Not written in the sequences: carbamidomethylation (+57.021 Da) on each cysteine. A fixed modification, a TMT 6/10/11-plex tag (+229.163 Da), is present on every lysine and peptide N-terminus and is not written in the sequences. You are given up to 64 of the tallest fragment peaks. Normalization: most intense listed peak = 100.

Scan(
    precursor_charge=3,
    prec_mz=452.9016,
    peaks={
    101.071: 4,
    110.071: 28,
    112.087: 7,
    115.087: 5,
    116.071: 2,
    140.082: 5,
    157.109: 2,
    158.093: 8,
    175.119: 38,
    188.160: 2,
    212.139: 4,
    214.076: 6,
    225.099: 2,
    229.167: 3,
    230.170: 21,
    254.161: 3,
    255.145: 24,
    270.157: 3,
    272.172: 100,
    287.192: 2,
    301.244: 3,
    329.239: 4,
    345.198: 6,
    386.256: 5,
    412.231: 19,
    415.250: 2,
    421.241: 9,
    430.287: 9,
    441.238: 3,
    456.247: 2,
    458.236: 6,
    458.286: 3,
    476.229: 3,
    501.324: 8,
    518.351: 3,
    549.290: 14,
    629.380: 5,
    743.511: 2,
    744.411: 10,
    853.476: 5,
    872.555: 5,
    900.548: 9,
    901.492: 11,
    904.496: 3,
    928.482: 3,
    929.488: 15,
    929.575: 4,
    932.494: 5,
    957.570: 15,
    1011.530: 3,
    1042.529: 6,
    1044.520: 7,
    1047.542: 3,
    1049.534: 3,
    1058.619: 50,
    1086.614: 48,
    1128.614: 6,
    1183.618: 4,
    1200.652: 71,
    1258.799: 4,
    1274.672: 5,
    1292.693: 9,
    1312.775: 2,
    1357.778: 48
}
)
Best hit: VTAQDHGM[+15.9949]PR [0.99]
PTMs: oxidation on M8
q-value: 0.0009
Protein's organism: Homo sapiens
Measured neutral mass: 1355.683 Da
Identified fragments:
| m/z | ion |
|---|---|
| 101.071 | imm(Q) |
| 110.071 | imm(H) |
| 112.087 | imm(R-NH3) |
| 157.109 | y1-H2O |
| 158.093 | y1-NH3 |
| 175.119 | y1 |
| 230.170 | whole tag |
| 254.161 | y2-H2O |
| 255.145 | y2-NH3 |
| 272.172 | y2 |
| 301.244 | a1 |
| 329.239 | b1 |
| 412.231 | y4-CH4SO |
| 430.287 | b2 |
| 441.238 | b6^2 |
| 476.229 | y4 |
| 501.324 | b3 |
| 549.290 | y5-CH4SO |
| 629.380 | b4 |
| 744.411 | b5 |

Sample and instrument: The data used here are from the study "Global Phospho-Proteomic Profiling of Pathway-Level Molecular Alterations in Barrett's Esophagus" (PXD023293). In terms of species, the sample is from Homo sapiens. Sample details: material: esophageal biopsy; multiplexed: Barrett's esophagus, paired adjacent normal and non-Barrett's control biopsies. The protein sample was treated with trypsin for digestion. The spectra were recorded on Q Exactive HF-X. Charge deconvolution was applied to those fragments whose charge was readable.